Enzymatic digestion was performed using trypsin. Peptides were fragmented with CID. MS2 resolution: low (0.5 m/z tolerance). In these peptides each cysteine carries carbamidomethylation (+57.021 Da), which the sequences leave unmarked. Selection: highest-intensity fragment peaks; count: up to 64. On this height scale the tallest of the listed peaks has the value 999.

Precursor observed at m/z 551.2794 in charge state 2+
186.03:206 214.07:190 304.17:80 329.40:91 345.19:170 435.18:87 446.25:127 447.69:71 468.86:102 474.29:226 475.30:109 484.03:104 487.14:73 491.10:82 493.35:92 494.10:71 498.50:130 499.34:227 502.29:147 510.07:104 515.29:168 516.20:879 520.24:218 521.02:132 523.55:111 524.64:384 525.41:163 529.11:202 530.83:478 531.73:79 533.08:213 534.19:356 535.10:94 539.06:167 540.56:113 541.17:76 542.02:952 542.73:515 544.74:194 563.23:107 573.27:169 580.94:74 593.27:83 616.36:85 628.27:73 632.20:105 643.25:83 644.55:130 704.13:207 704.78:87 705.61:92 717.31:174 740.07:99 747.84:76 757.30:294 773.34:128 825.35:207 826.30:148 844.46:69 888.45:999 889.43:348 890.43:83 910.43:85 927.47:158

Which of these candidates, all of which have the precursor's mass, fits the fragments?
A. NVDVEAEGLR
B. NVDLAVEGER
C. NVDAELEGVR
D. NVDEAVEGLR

Option D. Match counts for b and y ions: 10 for A, 7 for B, 8 for C and 13 for D.

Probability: 99%
Fragment matches: 186.03 (a2) | 214.07 (b2) | 345.19 (y3) | 474.29 (y4) | 494.10 (y9 2+) | 529.11 (b5) | 542.02 (precursor-H2O 2+) | 573.27 (y5) | 628.27 (b6) | 757.30 (b7) | 773.34 (y7) | 888.45 (y8) | 889.43 (y8 isotope) | 910.43 (b9-NH3) | 927.47 (b9)